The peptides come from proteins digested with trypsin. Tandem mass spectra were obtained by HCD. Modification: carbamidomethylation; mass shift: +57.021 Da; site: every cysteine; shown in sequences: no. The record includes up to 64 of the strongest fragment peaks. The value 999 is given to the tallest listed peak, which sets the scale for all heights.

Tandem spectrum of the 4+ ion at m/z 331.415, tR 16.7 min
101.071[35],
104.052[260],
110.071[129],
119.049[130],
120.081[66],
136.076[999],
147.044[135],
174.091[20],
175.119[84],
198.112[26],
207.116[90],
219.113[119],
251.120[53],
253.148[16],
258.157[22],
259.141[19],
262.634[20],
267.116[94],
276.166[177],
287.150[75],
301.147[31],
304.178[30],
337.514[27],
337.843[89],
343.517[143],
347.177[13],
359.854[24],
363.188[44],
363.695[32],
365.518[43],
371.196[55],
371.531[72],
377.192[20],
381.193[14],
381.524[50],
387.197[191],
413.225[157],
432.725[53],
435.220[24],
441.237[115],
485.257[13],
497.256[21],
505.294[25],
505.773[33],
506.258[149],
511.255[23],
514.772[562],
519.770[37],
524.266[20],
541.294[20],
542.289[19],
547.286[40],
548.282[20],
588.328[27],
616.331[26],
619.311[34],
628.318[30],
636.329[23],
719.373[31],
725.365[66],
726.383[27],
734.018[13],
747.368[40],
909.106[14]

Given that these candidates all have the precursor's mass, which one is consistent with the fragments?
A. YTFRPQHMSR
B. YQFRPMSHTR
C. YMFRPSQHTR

YMFRPSQHTR, listed as C.

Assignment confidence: 99%
Peak identities:
- Imm-Q, 101.071
- Imm-M, 104.052
- Imm-H, 110.071
- Imm-F, 120.081
- Imm-Y, 136.076
- y_1, 175.119
- y_3-H2O(2+), 198.112
- y_3(2+), 207.116
- y_2-H2O, 258.157
- y_2-NH3, 259.141
- y_4-NH3(2+), 262.634
- a_2, 267.116
- y_2, 276.166
- int. FR, 304.178
- y_8(3+), 343.517
- y_6(2+), 363.188
- y_9(3+), 387.197
- y_3, 413.225
- y_7-NH3(2+), 432.725
- int. MFR, 435.220
- y_7(2+), 441.237
- y_8-NH3(2+), 506.258
- y_8(2+), 514.772
- y_5, 628.318
- y_6, 725.365